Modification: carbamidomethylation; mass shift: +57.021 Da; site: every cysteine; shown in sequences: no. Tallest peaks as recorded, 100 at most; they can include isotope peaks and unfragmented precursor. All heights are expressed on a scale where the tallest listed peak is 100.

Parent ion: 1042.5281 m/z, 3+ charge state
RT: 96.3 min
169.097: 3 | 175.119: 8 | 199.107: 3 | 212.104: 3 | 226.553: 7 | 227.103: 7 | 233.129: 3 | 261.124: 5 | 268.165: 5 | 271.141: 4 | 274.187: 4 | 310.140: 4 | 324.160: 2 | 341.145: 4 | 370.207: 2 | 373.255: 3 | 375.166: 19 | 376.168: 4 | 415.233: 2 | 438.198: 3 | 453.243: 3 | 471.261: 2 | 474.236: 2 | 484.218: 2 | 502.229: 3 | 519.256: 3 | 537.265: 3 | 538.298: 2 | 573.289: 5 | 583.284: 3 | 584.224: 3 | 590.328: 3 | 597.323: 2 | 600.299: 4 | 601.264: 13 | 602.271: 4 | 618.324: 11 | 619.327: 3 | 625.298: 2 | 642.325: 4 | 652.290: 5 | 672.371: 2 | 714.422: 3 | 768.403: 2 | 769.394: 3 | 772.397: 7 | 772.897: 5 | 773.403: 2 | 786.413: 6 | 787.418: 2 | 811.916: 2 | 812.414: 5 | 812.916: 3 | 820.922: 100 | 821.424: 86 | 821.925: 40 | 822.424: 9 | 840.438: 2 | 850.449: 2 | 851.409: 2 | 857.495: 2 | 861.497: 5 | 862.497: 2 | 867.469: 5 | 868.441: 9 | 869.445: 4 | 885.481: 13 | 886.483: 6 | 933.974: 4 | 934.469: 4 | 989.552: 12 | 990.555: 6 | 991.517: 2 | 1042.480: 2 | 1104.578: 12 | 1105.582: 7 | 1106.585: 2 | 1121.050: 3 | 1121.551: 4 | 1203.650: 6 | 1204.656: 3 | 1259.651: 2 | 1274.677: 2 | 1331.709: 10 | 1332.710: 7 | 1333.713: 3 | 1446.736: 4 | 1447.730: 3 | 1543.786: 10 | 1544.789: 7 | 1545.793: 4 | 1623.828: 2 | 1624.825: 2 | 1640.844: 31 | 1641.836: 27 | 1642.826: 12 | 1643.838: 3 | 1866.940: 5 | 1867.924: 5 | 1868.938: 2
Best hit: FTVGNVPAVPYNPEPPDGAVDQFNNLVVR
Match confidence: confident
Modified residues: none
Calculated mass: 3124.5618 Da
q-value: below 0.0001
Protein match: Fibronectin type-III domain-containing protein (Ferpe_1845, H9UEF3)
Species: Fervidobacterium pennivorans
Peak identities:
169.097,int(PA)
175.119,y1
199.107,int(PE-CO)
212.104,int(NP)
227.103,int(PE)
233.129,int(PY-CO)
261.124,int(PY)
268.165,int(VPA)
271.141,int(VGN)
274.187,y2
310.140,int(PPD)
341.145,int(NPE)
370.207,int(VGNV)
373.255,y3
375.166,int(PYN)
376.168,int(PYN) iso1
438.198,int(NPEP)
474.236,int(VPYN)
502.229,b5-NH3
519.256,b5
537.265,int(PPDGAV)
590.328,a6
601.264,int(PYNPE)
602.271,int(PYNPE) iso1
618.324,b6
619.327,b6 iso1
642.325,int(PAVPYN)
714.422,y6
768.403,b8-H2O
769.394,b8-NH3
772.397,y14++
772.897,y14++ iso1
773.403,y14++ iso2
786.413,b8
787.418,b8 iso1
811.916,y15-H2O++
812.414,y15-NH3++
812.916,y15-NH3++ iso1
820.922,y15++
821.424,y15++ iso1
821.925,y15++ iso2
822.424,y15++ iso3
861.497,y7
862.497,y7 iso1
867.469,b9-H2O
885.481,b9
886.483,b9 iso1
933.974,y17++
934.469,y17++ iso1
989.552,y8
990.555,y8 iso1
1104.578,y9
1105.582,y9 iso1
1106.585,y9 iso2
1121.050,y20++
1121.551,y20++ iso1
1203.650,y10
1204.656,y10 iso1
1259.651,b12
1274.677,y11
1331.709,y12
1332.710,y12 iso1
1333.713,y12 iso2
1446.736,y13
1447.730,y13 iso1
1543.786,y14
1544.789,y14 iso1
1545.793,y14 iso2
1623.828,y15-NH3
1624.825,y15-NH3 iso1
1640.844,y15
1641.836,y15 iso1
1642.826,y15 iso2
1643.838,y15 iso3
1866.940,y17

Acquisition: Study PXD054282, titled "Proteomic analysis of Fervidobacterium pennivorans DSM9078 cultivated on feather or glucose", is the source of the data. The biological material was derived from Fervidobacterium pennivorans DSM 9078. Recorded for this sample: strain: DSM 9078; genome: CP003260. Digestion enzyme: trypsin. Acquisition instrument: Orbitrap Exploris 480.